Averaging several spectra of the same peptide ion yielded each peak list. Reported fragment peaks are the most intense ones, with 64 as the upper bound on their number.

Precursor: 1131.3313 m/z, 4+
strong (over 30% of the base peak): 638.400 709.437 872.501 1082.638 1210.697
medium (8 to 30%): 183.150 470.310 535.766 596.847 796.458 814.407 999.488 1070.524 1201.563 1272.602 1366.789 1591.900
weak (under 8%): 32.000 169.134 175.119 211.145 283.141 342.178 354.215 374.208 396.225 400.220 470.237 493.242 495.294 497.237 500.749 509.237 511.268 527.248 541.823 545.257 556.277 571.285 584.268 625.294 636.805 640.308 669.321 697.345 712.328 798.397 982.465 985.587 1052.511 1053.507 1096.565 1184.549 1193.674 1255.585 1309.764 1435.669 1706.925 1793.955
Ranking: {"AAAQQTSGVNAAMAYGTDGPVAALGLQTLSDPQGVQPIYAPAPVVR": 0.90}
Modified residues: none
Theoretical neutral mass: 4521.2962 Da
Backbone bonds with an ion: 22 of 45
Order not shown by the fragments: A1-Q4, S7-V9, N10-A11, G16-L29, P32-Q33, P41-A42, P43-V45
Ions assigned: 1082.64 y10, 638.40 y6, 1210.70 y11, 872.50 y8, 709.44 y7, 1591.90 y15, 796.46 y15²⁺, 1070.52 b12, 999.49 b11, 814.41 b9, 1366.79 y13, 470.31 y4, 1272.60 b14, 183.15 internal PI-CO, 1201.56 b13, 1793.96 y17, 541.82 y10²⁺, 283.14 internal PQG, 985.59 y9, 211.15 internal PI, 175.12 y1, 1193.67 y11-NH3, 1435.67 b15, 1053.51 b12-NH3, 470.24 b5, 571.29 b6, 342.18 b4, 1706.93 y16, 1255.59 b14-NH3, 374.21 internal PIY, 1184.55 b13-NH3, 982.47 b11-NH3, 1052.51 b12-H2O, 1309.76 y12, 640.31 b7-H2O, 400.22 internal GLQT

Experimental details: The specimen is from Escherichia coli. Fragmentation = HCD.